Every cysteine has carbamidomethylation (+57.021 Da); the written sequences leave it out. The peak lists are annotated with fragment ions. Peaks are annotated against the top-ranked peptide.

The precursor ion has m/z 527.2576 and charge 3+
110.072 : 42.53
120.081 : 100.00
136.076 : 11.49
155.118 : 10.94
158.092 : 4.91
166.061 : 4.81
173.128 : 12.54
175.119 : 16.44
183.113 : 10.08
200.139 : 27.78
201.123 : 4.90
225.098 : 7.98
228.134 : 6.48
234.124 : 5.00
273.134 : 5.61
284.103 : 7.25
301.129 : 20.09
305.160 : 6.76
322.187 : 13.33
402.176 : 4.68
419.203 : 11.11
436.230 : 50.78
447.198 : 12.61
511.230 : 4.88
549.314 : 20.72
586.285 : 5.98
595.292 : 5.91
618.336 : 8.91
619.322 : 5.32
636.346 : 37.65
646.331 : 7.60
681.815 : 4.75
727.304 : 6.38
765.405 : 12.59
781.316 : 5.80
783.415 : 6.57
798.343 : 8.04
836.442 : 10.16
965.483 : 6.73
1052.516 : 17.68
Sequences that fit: unidentified
Precursor neutral mass: 1578.751 Da

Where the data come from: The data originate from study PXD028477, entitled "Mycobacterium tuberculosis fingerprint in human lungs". Species listed for the study: Homo sapiens and Mycobacterium tuberculosis H37Rv. Proof-of-concept study testing whether pulmonary tuberculosis can be diagnosed from exhaled breath condensate (EBC) by detecting Mycobacterium tuberculosis lipids, lipoarabinomannan and proteins. Label-free proteomics compared individual EBCs from smear-positive adult TB patients and culture- or smear-positive children with healthy adults, healthy children and adults with bacterial pneumonia, and followed some children during anti-TB treatment. Conditions of this sample: material: exhaled breath condensate; extract: total protein, trypsin digest. Proteins were cut into peptides with trypsin. MS instrument: Q Exactive HF-X.